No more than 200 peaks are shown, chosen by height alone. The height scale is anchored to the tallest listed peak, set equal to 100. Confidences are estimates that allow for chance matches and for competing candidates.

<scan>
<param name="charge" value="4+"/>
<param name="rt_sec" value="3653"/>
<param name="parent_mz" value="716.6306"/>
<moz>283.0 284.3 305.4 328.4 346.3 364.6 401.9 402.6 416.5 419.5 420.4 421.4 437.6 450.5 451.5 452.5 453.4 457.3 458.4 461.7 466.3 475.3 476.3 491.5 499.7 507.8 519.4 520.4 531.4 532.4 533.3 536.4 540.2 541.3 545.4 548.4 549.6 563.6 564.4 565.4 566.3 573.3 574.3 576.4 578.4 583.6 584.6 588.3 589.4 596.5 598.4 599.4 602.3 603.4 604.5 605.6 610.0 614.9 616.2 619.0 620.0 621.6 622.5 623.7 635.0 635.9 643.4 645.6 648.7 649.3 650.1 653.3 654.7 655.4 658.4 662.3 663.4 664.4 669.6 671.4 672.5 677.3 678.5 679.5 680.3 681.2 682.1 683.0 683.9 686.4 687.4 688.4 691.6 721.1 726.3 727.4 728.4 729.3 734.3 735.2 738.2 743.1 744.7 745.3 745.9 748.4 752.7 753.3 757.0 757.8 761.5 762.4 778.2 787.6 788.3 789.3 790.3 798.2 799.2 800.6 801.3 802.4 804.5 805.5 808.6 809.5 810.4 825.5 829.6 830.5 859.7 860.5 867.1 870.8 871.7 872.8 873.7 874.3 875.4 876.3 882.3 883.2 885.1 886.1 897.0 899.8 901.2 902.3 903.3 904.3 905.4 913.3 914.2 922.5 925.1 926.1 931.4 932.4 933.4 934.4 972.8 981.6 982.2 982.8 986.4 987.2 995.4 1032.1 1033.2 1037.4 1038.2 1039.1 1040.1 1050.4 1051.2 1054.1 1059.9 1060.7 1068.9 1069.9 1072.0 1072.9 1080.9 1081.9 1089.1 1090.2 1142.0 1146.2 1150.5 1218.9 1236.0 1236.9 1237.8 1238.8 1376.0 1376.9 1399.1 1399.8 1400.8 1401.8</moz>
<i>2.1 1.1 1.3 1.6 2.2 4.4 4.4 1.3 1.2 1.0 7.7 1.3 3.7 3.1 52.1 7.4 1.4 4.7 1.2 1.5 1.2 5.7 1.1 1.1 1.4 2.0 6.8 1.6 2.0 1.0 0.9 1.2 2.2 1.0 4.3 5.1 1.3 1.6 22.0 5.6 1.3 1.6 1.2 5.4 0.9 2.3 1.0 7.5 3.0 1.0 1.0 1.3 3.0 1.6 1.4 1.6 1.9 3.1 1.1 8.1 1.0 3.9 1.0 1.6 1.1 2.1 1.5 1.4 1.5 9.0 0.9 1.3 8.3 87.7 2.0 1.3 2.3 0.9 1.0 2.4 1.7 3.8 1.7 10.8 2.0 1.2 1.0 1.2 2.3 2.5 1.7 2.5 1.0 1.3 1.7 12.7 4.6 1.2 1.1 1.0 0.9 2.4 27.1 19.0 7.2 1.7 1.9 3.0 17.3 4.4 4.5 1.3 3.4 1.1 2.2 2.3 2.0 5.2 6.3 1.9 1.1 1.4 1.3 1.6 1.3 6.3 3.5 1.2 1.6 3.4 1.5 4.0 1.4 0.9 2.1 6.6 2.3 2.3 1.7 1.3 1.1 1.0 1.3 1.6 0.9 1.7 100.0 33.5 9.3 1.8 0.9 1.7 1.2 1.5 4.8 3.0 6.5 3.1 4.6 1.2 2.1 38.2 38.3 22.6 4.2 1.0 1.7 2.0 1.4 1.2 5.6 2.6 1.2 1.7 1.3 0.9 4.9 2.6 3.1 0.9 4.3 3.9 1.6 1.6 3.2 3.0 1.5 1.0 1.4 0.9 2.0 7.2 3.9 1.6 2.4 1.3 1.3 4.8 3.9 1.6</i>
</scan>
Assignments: 901.2 = b6 | 451.5 = y1 | 982.2 = y14^2 | 902.3 = b6+i | 744.7 = y10^2 | 564.4 = y2 | 727.4 = y3 | 679.5 = b10-18^2 | 420.4 = b1 | 452.5 = y1+i | 519.4 = b2 | 809.5 = y11^2 | 565.4 = y2+i | 576.4 = b3 | 548.4 = a3 | 728.4 = y3+i | 520.4 = b2+i | 421.4 = b1+i
Candidate: (itraq8)-DVGEPVPFTEPPESFGFYIK(itraq8)
Probability correct: 99%
Formula: C122[13C]14H199N27[15N]2O38
Theoretical neutral mass: 2862.4941 Da
Explained intensity: 37%
Cleavages seen: 9 of 19
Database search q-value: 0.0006
From protein: Leucine-rich PPR motif-containing protein, mitochondrial (Lrpprc, Q5SGE0)
Measured neutral mass: 2862.493 Da

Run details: Source organism: Rattus rattus. Experimental condition: material: INS-1E insulinoma cells; strain: INS-1E. Protein cleavage by trypsin. Fragmentation: CID; instrument: LTQ Orbitrap Velos. The fragment scans are low resolution (about ±0.5 m/z).